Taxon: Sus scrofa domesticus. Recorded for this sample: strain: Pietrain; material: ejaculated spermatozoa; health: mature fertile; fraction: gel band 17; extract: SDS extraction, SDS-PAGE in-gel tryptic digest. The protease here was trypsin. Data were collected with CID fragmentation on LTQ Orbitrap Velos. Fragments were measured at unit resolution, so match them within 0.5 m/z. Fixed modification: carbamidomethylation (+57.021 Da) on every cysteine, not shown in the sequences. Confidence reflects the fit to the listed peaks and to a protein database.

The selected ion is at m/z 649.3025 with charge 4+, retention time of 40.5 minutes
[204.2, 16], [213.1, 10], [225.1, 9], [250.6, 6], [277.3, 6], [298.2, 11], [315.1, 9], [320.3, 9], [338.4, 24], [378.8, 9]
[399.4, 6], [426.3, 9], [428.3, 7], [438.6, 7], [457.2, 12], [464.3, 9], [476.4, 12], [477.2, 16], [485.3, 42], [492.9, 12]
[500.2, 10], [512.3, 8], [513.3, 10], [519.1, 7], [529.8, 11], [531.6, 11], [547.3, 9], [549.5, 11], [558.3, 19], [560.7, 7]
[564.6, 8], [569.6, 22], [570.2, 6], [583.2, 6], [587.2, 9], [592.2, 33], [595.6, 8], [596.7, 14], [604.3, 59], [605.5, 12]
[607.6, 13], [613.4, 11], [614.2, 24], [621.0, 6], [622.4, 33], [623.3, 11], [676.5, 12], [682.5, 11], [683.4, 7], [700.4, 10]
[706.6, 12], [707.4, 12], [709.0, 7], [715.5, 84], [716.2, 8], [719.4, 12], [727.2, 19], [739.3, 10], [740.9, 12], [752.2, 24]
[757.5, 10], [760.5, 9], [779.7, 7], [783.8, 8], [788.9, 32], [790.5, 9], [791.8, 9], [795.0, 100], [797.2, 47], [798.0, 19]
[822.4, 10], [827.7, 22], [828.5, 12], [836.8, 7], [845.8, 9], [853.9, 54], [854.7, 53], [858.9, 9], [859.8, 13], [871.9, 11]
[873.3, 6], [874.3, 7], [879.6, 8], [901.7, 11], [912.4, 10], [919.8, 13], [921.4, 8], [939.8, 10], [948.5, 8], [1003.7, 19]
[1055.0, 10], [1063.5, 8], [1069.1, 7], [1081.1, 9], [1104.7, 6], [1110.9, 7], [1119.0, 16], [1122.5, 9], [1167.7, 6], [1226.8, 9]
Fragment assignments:
- 204.2: y2
- 622.4: y10++
- 715.5: y11++
- 797.2: y12++
- 853.9: y13++
- 919.8: y14++
- 709.0: y17+++
- 795.0: y19+++
- 213.1: b2
- 700.4: b6
- 757.5: b7
- 583.2: b10++
- 676.5: b11++
- 315.1: y3-H2O
- 739.3: b7-H2O
Leading candidate: IVKETEGMNYWQGWKNHCEGK
ID confidence: near certain
Mass error: -1.3 ppm; Intensity explained: 28%; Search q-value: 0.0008